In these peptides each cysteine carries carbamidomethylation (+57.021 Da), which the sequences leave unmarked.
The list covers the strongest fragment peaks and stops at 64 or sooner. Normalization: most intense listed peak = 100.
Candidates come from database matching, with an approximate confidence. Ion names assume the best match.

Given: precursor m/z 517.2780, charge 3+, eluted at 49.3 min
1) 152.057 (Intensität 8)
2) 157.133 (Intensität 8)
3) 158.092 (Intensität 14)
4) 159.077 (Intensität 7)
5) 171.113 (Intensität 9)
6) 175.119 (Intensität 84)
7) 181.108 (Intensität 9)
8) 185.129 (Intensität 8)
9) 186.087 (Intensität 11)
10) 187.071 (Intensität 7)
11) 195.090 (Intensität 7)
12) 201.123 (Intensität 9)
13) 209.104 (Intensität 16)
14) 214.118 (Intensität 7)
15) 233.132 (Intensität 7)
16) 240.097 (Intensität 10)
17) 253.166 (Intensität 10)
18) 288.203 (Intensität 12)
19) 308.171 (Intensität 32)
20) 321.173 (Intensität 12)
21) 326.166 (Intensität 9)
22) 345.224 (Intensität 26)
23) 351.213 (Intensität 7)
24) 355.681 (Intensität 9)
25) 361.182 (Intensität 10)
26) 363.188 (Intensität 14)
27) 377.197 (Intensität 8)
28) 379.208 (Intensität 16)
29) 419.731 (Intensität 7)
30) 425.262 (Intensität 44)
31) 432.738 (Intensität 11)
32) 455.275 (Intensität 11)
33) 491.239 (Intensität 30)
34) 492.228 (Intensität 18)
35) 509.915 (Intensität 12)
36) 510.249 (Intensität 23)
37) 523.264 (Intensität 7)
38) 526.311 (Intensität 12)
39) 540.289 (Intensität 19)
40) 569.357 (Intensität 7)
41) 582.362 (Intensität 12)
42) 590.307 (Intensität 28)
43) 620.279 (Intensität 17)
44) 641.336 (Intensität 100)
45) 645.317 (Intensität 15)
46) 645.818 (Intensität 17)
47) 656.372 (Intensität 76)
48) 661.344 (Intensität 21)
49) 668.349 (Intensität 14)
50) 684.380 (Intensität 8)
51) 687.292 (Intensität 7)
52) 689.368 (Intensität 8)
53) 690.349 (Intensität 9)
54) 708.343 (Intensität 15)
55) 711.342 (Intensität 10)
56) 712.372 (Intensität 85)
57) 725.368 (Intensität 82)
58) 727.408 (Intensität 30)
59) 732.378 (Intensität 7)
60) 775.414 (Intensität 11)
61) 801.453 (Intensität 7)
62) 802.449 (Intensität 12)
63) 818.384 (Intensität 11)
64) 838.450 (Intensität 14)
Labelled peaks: 175.119 [y1+ +R], 288.203 [y2+ +L], 425.262 [y3+ +H], 540.289 [y4+ +D], 668.349 [y5+ +Q], 725.368 [y6+ +G], 363.188 [y6++], 838.450 [y7+ +L], 419.731 [y7++], 455.275 [b4+], 526.311 [b5+ +A], 641.336 [b6+ +D], 321.173 [b6++], 712.372 [b7+ +A], 158.092 [y1-NH3+], 523.264 [y4-NH3+], 326.166 [y5-NH3++], 708.343 [y6-NH3+], 253.166 [b2-NH3+], 432.738 [b9-H2O++], 684.380 [a7+], 775.414 [precursor++], 157.133 [internal-AL-CO], 159.077 [internal-AD-CO], 171.113 [internal-LG], 185.129 [internal-AL], 186.087 [internal-AN], 187.071 [internal-AD]
Top hit: IRANADALGQDHLR
Confidence: very strong, 99%
PTMs: none
Molecular formula: C64H108N24O21
Calculated monoisotopic mass: 1548.8121 Da
Share of listed intensity explained: 54%
Protein: Precorrin-6Y C5,15-methyltransferase (Decarboxylating) (cobL, Q5LPH9)
Protein positions: 289-302
Neutral mass: 1548.812 Da
Order not shown by the fragments: I1-N4
Apparently also in the isolation window: GDEKAADQAAVNAMR [z=3] - 377.197 [y3+], 491.239 [y4+], 590.307 [y5+], 661.344 [y6+], 687.292 [b7+], 732.378 [y7+]

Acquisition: Species in the dataset: Alteromonas macleodii and Ruegeria pomeroyi DSS-3. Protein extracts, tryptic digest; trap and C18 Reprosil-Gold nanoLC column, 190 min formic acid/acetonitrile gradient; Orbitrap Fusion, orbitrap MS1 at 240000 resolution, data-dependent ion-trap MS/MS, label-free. Proteins were subjected to digestion with trypsin. Mass spectrometer: Orbitrap Fusion.